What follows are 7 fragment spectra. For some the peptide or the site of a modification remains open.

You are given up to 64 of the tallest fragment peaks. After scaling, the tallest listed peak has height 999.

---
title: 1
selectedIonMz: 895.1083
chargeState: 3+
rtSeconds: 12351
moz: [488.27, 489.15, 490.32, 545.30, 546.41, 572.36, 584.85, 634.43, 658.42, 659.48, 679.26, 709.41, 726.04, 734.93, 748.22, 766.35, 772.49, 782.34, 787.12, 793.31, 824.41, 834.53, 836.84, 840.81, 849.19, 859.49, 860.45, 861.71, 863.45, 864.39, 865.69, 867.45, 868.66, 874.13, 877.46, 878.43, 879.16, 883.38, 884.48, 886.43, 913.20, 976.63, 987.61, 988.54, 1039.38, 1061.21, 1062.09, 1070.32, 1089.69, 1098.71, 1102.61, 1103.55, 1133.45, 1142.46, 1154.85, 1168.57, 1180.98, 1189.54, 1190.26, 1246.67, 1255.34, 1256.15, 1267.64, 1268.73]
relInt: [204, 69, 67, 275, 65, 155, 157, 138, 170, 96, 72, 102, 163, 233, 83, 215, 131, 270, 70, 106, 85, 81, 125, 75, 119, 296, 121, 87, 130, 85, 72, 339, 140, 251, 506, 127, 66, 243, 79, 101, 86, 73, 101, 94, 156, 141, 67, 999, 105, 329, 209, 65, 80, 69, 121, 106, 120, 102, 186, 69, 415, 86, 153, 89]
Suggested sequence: [+229.1629]-GC[+57.0215]GSDSVFEVNSLDGASNIGSIIR [strong, 90%]
Formula: C109[13C]4H184N31[15N]O41S | From protein: Phospholipid scramblase (Plscr4, A0ABK0M2G4) | Residues: 283-306 | Taxon: Rattus norvegicus | Peptide ends: one end was not made by the enzyme
Ion assignments: [(488.27, "y_4"), (545.30, "y_5"), (658.42, "y_6"), (772.49, "y_7"), (859.49, "y_8"), (987.61, "y_10"), (1102.61, "y_11"), (793.31, "b_6"), (1039.38, "b_8"), (1168.57, "b_9"), (1267.64, "b_10"), (734.93, "b_12^2"), (849.19, "b_14^2"), (877.46, "b_15^2"), (913.20, "b_16^2"), (1070.32, "b_19^2"), (1098.71, "b_20^2"), (1255.34, "b_23^2"), (726.04, "b_12-H2O^2"), (782.34, "b_13-H2O^2"), (1061.21, "b_19-H2O^2"), (1089.69, "b_20-H2O^2"), (489.15, "y_4+i"), (546.41, "y_5+i"), (659.48, "y_6+i"), (860.45, "y_8+i"), (1103.55, "y_11+i"), (1268.73, "b_10+i")]

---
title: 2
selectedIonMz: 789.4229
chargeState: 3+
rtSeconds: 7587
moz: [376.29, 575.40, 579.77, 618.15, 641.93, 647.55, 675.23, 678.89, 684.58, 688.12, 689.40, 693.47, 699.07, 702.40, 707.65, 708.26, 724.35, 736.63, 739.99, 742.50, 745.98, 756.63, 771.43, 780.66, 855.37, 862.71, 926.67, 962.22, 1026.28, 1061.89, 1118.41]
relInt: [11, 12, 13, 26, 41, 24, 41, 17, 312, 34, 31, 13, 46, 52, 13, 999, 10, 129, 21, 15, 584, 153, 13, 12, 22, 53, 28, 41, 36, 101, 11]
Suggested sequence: [+229.1629]-EAEK[+229.1629]LESEHPDQAQAIL [strong, 90%]
Formula: C97[13C]8H170N24[15N]2O35 | From protein: Spectrin beta chain (Sptbn1, A6JQC5) | Residues: 1018-1034 | Taxon: Rattus norvegicus | Peptide ends: one end was not made by the enzyme
Ion assignments: [(855.37, "y_8"), (688.12, "b_8^2"), (756.63, "b_9^2"), (862.71, "b_11^2"), (926.67, "b_12^2"), (618.15, "b_12^3"), (962.22, "b_13^2"), (641.93, "b_13^3"), (1026.28, "b_14^2"), (684.58, "b_14^3"), (1061.89, "b_15^2"), (708.26, "b_15^3"), (745.98, "b_16^3")]

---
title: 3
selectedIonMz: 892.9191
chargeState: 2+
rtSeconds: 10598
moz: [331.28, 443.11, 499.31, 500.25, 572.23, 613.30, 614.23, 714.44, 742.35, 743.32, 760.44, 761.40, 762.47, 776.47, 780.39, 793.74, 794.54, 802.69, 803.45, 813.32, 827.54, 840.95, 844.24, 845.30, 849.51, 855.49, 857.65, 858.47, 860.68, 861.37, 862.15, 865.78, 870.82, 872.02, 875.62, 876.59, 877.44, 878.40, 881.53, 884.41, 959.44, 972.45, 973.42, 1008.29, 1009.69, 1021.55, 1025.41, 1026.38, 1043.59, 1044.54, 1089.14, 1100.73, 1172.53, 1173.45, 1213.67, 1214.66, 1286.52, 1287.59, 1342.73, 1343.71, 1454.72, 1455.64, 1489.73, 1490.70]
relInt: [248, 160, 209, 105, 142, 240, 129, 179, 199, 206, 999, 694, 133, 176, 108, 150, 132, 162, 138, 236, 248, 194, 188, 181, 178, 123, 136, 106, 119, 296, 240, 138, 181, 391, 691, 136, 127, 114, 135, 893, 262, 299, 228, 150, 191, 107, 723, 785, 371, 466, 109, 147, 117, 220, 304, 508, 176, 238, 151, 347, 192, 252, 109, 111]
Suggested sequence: [+229.1629]-TPANFPDAGLEM[+15.9949]NY [very strong, 99%]
Formula: C76[13C]4H118N17[15N]O26S | From protein: Plasminogen (Plg, Q01177) | Residues: 411-424 | Taxon: Rattus norvegicus | Peptide ends: one end was not made by the enzyme
Ion assignments: [(443.11, "y_3"), (572.23, "y_4"), (742.35, "y_6"), (813.32, "y_7"), (1025.41, "y_9"), (1172.53, "y_10"), (1286.52, "y_11"), (1454.72, "y_13"), (331.28, "b_1"), (499.31, "b_3"), (613.30, "b_4"), (760.44, "b_5"), (972.45, "b_7"), (1043.59, "b_8"), (1213.67, "b_10"), (1342.73, "b_11"), (1489.73, "b_12"), (743.32, "b_5-NH3"), (884.41, "precursor-H2O^2"), (614.23, "b_4+i"), (973.42, "b_7+i"), (1490.70, "b_12+i")]

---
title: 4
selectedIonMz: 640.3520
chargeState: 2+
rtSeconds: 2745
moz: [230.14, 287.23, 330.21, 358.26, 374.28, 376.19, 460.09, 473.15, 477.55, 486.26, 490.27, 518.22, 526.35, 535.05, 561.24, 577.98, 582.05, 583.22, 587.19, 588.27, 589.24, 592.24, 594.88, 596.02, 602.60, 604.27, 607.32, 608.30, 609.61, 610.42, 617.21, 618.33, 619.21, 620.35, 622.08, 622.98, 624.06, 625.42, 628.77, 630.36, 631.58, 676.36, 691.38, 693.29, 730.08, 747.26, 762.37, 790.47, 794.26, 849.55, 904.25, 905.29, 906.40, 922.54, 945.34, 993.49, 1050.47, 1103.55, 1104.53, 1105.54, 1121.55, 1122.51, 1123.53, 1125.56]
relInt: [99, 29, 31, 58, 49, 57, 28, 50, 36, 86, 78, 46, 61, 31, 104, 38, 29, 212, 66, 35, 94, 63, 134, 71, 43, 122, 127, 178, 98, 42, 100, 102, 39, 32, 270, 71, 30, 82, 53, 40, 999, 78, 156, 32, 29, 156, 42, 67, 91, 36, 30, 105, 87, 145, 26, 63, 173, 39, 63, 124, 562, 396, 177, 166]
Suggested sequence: [+229.1629]-GSGSASNNK[+229.1629] [very strong, 99%]
Formula: C46[13C]8H92N14[15N]2O19 | From protein: ADP-ribosylation factor GTPase-activating protein 1 (Arfgap1, Q62848) | Residues: 367-375 | Taxon: Rattus norvegicus | Peptide ends: one end was not made by the enzyme
Ion assignments: [(376.19, "y_1"), (490.27, "y_2"), (604.27, "y_3"), (691.38, "y_4"), (849.55, "y_6"), (993.49, "y_8"), (287.23, "b_1"), (374.28, "b_2"), (518.22, "b_4"), (589.24, "b_5"), (676.36, "b_6"), (790.47, "b_7"), (904.25, "b_8"), (358.26, "y_1-H2O"), (473.15, "y_2-NH3"), (587.19, "y_3-NH3"), (561.24, "a_5"), (631.58, "precursor-H2O^2")]

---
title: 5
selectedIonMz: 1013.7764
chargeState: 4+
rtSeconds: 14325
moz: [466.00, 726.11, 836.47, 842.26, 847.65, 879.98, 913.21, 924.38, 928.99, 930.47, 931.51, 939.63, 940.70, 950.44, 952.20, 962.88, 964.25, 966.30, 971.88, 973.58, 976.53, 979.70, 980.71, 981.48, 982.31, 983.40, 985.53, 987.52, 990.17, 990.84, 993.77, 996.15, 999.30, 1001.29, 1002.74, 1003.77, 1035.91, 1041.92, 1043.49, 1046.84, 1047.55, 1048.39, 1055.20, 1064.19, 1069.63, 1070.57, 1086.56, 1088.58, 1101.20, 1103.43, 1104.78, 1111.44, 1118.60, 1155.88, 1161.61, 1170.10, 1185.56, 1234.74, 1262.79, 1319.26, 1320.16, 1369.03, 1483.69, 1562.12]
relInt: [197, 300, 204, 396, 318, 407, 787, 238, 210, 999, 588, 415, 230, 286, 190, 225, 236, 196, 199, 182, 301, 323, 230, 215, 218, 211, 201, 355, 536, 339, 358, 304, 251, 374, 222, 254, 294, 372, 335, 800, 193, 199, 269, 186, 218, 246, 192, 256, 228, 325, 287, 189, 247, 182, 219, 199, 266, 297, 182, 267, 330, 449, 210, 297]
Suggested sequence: [+229.1629]-GATWVALHN[+0.9840]GGGVGWGEVINGGFGLVLDGTPEAEQK[+229.1629] [moderate, 70%]; alternatively [+229.1629]-GATWVALHNGGGVGWGEVIN[+0.9840]GGFGLVLDGTPEAEQK[+229.1629] [very weak, 5%]; alternatively something unlisted [very weak, 25%]
Same sequence; the site is what is uncertain.
Ion assignments for the first candidate: [(930.47, "y_6"), (466.00, "y_6^2"), (1088.58, "y_8"), (726.11, "b_13^2"), (847.65, "b_15^2"), (990.17, "b_18^2"), (1046.84, "b_19^2"), (1103.43, "b_20^2"), (1262.79, "b_24^2"), (1319.26, "b_25^2"), (1369.03, "b_26^2"), (1562.12, "b_30^2"), (1070.57, "y_8-H2O"), (1185.56, "y_9-H2O"), (1047.55, "b_8-H2O"), (931.51, "y_6+i")]

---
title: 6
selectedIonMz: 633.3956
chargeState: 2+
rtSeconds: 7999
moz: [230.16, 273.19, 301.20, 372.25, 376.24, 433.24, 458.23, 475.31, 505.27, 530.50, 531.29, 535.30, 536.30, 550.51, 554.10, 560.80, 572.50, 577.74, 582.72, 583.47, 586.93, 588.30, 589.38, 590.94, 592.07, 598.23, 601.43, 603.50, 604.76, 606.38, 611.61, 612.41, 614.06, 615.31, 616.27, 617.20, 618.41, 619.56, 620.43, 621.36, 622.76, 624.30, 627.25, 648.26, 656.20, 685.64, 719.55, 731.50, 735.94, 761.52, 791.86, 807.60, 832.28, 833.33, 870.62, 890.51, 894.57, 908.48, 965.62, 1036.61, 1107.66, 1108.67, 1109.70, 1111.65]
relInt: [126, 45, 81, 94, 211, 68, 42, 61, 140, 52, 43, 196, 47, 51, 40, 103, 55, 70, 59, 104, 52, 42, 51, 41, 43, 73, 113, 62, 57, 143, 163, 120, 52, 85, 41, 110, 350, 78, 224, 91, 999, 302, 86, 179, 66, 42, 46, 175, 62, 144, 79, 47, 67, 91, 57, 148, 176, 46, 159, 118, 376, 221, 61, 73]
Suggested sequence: [+229.1629]-AAYILEK[+229.1629] [very strong, 99%]
Formula: C54[13C]8H102N10[15N]2O15 | From protein: Epoxide hydrolase 1 (Ephx1, P07687) | Residues: 322-328 | Taxon: Rattus norvegicus | Peptide ends: one end was not made by the enzyme
Ion assignments: [(376.24, "y_1"), (505.27, "y_2"), (618.41, "y_3"), (731.50, "y_4"), (894.57, "y_5"), (965.62, "y_6"), (301.20, "b_1"), (372.25, "b_2"), (535.30, "b_3"), (648.26, "b_4"), (761.52, "b_5"), (890.51, "b_6"), (601.43, "y_3-NH3"), (273.19, "a_1"), (620.43, "a_4"), (624.30, "precursor-H2O^2"), (536.30, "b_3+i"), (619.56, "y_3+i")]

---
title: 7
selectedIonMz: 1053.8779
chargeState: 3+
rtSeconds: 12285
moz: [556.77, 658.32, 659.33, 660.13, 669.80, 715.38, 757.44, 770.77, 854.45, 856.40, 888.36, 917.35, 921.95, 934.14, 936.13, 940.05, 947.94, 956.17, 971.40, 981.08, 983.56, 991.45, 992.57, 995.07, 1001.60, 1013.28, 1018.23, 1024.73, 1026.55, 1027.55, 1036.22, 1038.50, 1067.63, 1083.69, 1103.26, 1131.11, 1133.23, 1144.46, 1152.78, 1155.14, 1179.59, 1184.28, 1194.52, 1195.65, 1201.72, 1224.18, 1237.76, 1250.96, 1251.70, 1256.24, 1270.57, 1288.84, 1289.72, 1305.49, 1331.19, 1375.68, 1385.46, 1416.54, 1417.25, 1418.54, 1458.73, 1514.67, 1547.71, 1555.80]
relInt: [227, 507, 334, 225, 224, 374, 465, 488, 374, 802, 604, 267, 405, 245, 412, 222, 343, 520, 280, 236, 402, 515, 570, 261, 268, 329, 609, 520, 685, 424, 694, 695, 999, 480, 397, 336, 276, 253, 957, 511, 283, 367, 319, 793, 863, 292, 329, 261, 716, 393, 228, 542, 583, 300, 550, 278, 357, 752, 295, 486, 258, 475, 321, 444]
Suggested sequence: no confident match

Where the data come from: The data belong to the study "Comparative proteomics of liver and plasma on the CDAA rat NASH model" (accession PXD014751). This sample is of Rattus norvegicus origin. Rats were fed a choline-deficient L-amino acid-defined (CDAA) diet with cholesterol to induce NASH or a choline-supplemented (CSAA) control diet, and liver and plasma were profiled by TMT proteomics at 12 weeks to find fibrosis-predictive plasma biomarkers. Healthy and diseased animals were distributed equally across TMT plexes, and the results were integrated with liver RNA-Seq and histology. The sample: strain: Han Wistar (RjHan:WI); time: 12 weeks on diet; diet: CDAA and CSAA animals mixed in one TMT plex. Peptides were generated by digestion with trypsin. Precursors were fragmented using CID; instrument: Orbitrap Fusion Lumos. Low-resolution MS/MS; allow 0.5 m/z on fragment masses.